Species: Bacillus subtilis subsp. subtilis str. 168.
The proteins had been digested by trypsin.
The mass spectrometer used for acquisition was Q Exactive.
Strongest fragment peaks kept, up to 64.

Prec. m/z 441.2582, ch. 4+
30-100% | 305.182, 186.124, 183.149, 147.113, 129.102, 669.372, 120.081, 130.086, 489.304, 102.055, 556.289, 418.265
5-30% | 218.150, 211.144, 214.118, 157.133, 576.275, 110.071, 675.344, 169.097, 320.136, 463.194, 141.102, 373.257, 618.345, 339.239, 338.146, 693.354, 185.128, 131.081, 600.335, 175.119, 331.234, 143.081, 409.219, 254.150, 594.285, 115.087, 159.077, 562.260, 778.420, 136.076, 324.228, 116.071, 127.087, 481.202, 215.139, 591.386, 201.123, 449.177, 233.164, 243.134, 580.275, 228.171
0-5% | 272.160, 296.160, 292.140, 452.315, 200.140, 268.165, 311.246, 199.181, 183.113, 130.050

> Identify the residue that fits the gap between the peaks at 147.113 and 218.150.
Measured gap 71.037 versus residue mass 71.037: a match to alanine (A).

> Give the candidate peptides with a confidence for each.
{"EAHE[Methyl]LVKPILEAISAK": "high"}

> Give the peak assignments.
a1 102.055; imm H 110.071; y1-H2O 129.102; y1-NH3 130.086; internal-SA-CO 131.081; y1 147.113; internal-AI-CO 157.133; internal-SA 159.077; internal-PI-CO 183.149; internal-AI 185.128; y2-H2O 200.140; y2-NH3 201.123; internal-PI 211.144; internal-LE-CO 215.139; y2 218.150; internal-VK 228.171; internal-LE 243.134; internal-AIS-H2O 254.150; internal-AIS 272.160; y3 305.182; b3-H2O 320.136; internal-PIL 324.228; b3 338.146; internal-KPI 339.239; y4 418.265; b4-H2O 463.194; b4 481.202; y5 489.304; b5-H2O 576.275; b5 594.285; y6-H2O 600.335; y6 618.345; b6-H2O 675.344; b6 693.354

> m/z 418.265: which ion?
The peak at m/z 418.265 is y4: the last 4 residues (ISAK), charge 1+.